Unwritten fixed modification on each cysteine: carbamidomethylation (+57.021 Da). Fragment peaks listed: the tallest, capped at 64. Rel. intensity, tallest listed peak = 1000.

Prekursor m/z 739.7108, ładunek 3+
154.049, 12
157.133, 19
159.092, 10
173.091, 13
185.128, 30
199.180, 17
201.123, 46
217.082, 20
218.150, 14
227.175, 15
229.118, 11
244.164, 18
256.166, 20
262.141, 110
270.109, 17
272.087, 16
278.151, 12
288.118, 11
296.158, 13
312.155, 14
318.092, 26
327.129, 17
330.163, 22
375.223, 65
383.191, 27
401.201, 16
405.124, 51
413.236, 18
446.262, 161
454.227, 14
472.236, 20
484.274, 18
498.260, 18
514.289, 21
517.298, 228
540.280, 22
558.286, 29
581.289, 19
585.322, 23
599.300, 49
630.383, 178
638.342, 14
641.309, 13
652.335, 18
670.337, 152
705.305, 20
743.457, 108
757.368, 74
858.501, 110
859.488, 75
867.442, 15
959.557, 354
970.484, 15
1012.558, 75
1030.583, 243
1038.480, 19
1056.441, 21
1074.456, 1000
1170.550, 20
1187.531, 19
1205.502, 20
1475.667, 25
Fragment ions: y2 +DK = 262.14, y3 +L = 375.22, y4 +A = 446.26, y5 +A = 517.30, y6 +L = 630.38, y7 +I = 743.46, y8 +D = 858.50, y9 +T = 959.56, y10 +A = 1030.58, b3 +PPT = 296.16, b5 +TT = 498.26, b6 +T = 599.30, b7 +A = 670.34, b8 +S = 757.37, b11 +SDD = 1074.46, b12 +L = 1187.53, y10-H2O = 1012.56, b3-H2O = 278.15, b6-H2O = 581.29, b7-H2O = 652.34, b11-H2O = 1056.44, internal LA-CO = 157.13, internal TA = 173.09, internal LA = 185.13, internal IL-CO = 199.18, internal DL-CO = 201.12, internal TD = 217.08, internal IL = 227.18, internal DL = 229.12, internal LAA = 256.17, internal ATD-H2O = 270.11, internal ATD = 288.12, internal TDI-H2O = 312.16, internal SDD = 318.09, internal TDI = 330.16, internal PTTT = 401.20, internal SSDD = 405.12, internal DILA = 413.24
Peptide: PPTTTTASSDDLATDILAALDK
Est. probability: 99%
Modified residues: none | Elemental formula: C94H157N23O38 | Precursor mass error: +2.1 ppm | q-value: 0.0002 | Protein match: Phenylalanine--tRNA ligase alpha subunit (SMACR_09396, A0A8S8ZH54) | Species: Sordaria macrospora | Precursor neutral mass: 2216.111 Da | Termini: one end was not made by the enzyme | Order not fixed by the main ion series: P1-T3, S9-D11, D21-K22

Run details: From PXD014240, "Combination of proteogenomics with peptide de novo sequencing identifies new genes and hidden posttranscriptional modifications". The sample originates from Sordaria macrospora. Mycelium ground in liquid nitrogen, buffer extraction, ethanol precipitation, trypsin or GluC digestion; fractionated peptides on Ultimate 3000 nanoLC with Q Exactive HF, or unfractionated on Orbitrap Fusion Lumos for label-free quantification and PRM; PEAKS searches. Conditions of this sample: strain: R19027 (wild type); genotype: wild type; genome: PRJNA391581; material: mycelium; time: 7 days; medium: BMM liquid medium; method: trypsin digestion, pH 8. enzyme=trypsin.